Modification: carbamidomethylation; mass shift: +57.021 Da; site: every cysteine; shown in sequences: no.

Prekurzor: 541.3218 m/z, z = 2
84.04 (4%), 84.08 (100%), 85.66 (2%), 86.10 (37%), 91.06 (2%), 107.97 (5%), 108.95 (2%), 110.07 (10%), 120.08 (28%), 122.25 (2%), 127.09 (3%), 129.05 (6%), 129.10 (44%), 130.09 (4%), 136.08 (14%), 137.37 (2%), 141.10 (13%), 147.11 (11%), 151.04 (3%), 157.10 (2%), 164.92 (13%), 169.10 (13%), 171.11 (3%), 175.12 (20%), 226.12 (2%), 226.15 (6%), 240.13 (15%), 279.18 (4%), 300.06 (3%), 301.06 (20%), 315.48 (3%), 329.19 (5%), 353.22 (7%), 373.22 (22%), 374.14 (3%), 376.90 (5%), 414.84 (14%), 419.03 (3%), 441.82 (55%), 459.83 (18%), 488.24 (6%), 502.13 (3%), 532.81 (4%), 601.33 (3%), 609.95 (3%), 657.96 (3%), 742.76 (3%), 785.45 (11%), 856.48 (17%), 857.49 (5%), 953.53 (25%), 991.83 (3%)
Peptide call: KPAALIDTPR
Estimated probability: 0.99
Monoisotopic mass: 1080.6291 Da | Mass error: -0.1 ppm | Intensity explained: 45% | Cleavages seen: 7 of 9 | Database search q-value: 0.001 | Source protein: Uncharacterized protein (CDV28_12332, A0A521G0L0) | Location: 150-159 | Order not shown by the fragments: A4-L5, T8-P9
Fragment ions: y1 175.12, y3 373.22, y4 488.24, y5 601.33, y7 785.45, y8 856.48, y9 953.53, b2 226.15, b3-H2O 279.18, precursor-NH3^2+ 532.81, internal PAA 240.13, internal PAAL 353.22, Imm-K-NH3 84.08, Imm-L/I 86.10

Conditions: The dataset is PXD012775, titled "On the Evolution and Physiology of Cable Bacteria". Taxon: Candidatus Electronema. Metaproteomics of freshwater sediment enriched in the cable bacterium Candidatus Electronema sp. GS, used to support genome-based models of sulfide oxidation, carbon fixation and long-distance electron transport. Lysate aliquots were solubilized in water or 20–100% formic acid to depolymerize resistant proteins before label-free proteomics. Sample details: material: freshwater sediment enrichment lysate. Proteolysis was carried out with trypsin. Instrument | Q Exactive. Fragments with a clear isotope pattern were recalculated as singly charged ions.